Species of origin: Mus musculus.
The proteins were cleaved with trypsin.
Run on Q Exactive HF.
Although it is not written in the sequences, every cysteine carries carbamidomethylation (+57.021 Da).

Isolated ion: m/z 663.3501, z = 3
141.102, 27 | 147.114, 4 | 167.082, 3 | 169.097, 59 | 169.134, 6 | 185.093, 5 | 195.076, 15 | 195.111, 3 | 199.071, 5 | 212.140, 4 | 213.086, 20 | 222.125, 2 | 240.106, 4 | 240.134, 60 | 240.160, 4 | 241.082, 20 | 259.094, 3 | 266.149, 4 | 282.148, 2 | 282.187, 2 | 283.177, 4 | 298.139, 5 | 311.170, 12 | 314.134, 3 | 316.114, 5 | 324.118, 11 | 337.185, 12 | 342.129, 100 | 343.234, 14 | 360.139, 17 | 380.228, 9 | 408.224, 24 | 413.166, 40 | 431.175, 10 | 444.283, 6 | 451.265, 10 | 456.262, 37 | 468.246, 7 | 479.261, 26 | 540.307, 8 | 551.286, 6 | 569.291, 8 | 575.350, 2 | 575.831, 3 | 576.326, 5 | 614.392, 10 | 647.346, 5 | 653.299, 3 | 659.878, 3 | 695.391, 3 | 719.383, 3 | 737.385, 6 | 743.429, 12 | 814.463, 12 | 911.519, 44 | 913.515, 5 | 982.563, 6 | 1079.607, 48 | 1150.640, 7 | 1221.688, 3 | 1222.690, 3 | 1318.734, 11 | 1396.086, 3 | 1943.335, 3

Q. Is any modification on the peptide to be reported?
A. Yes. Mods: acetylation on the N-terminus and acetylation on K16.

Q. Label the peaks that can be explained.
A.
ion	m/z
int. AP-CO	141.102
y1+	147.114
int. AP	169.097
int. APA	240.134
b2-H2O+	241.082
b2+	259.094
int. PAP	266.149
int. PAE	298.139
int. APAA	311.170
int. PAAP	337.185
b3-H2O+	342.129
y3+	343.234
b3+	360.139
int. PAAPA	408.224
b4-H2O+	413.166
b4+	431.175
y4+	444.283
y8++	456.262
int. PAEK[Acetyl]	468.246
int. PAAPAA	479.261
y10++	540.307
int. PAEK[Acetyl]T	569.291
y11++	575.831
y5+	614.392
y13++	659.878
y14++	695.391
y6+	743.429
y7+	814.463
y8+	911.519
y9+	982.563
y10+	1079.607
y11+	1150.640
y12+	1221.688
y12+ iso1	1222.690
y13+	1318.734

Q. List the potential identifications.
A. {"[Acetyl]-SETAPAAPAAPAPAEK[Acetyl]TPVK": "firm, 99%"}

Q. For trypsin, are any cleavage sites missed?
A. No.

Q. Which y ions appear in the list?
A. y1, y3, y4, y5, y6, y7, y8, y9, y10, y11, y12, y13 and y14.

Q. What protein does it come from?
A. Histone H1.4 (H1-4, P43274), residues 2 to 21.

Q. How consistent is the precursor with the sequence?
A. The error is +1.1 ppm, given a calculated m/z of 663.3494.